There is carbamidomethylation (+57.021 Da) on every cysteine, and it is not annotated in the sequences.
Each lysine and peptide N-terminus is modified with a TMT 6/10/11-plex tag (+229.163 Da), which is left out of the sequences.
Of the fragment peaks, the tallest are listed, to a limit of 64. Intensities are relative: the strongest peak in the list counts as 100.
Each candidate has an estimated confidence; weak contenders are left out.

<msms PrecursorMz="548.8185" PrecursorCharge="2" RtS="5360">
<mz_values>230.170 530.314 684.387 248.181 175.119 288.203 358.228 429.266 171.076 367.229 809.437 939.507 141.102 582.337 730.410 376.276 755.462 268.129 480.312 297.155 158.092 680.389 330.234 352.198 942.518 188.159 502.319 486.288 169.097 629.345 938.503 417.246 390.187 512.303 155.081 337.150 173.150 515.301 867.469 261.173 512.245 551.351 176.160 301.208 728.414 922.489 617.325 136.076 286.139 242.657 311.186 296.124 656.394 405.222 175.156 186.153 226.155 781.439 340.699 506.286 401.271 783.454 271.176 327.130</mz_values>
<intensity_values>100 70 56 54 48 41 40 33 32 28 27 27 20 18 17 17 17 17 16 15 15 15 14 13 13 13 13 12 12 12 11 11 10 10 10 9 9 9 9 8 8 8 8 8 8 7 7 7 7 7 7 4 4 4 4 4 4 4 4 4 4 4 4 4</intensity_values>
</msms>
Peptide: HLAEELR (98%)
Modifications: only the fixed ones; Theoretical neutral mass: 1095.6239 Da; Precursor mass error: -1.4 ppm; Bond coverage: 6 of 6; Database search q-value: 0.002; Neutral mass: 1095.622 Da
Peak labels: 175.119 -> y1 +R, 288.203 -> y2 +L, 417.246 -> y3 +E, 617.325 -> y5 +AE, 730.410 -> y6 +L, 367.229 -> b1 +H, 480.312 -> b2 +L, 551.351 -> b3 +A, 680.389 -> b4 +E, 340.699 -> b4^2, 809.437 -> b5 +E, 405.222 -> b5^2, 158.092 -> y1-NH3, 271.176 -> y2-NH3, 781.439 -> a5, 230.170 -> tag ion

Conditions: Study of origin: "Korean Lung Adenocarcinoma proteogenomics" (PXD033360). The material is from Homo sapiens. Peptides were produced with trypsin as the protease. Acquisition: HCD on Q Exactive.